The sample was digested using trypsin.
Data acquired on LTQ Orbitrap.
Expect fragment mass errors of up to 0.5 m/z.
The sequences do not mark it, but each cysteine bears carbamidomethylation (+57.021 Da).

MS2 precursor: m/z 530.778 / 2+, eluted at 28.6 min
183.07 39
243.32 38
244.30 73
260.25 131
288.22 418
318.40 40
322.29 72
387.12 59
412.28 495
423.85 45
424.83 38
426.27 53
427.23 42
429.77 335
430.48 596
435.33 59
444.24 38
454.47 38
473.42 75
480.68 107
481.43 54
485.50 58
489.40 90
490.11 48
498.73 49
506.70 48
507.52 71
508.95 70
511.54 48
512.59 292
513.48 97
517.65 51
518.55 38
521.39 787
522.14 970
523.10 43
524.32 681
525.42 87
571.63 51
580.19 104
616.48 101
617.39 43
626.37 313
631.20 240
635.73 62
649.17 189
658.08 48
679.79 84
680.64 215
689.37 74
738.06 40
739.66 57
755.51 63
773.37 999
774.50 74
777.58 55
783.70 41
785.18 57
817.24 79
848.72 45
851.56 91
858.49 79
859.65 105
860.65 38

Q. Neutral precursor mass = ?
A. Applying (m/z − 1.00728) × 2 yields 1059.541 Da.

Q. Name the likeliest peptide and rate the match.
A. TWM(+15.99)TIPAPK
Confidence: high, 98%

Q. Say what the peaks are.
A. 773.37 is y7, 522.14 is prec-H2O 2+, 412.28 is y4, 288.22 is b2, 626.37 is y6, 631.20 is b5-H2O, 649.17 is b5, 260.25 is a2, 480.68 is y8 2+, 817.24 is b7, 774.50 is y7 isotope, 244.30 is y2, 435.33 is b3

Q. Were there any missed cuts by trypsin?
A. The peptide contains none.

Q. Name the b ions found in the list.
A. b2, b3, b5 and b7.

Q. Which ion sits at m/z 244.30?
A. At m/z 244.30: y2, corresponding to the last 2 residues (PK), charge 1+.

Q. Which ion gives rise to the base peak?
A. The peak at m/z 773.37 is y7: the last 7 residues (MTIPAPK), charge 1+.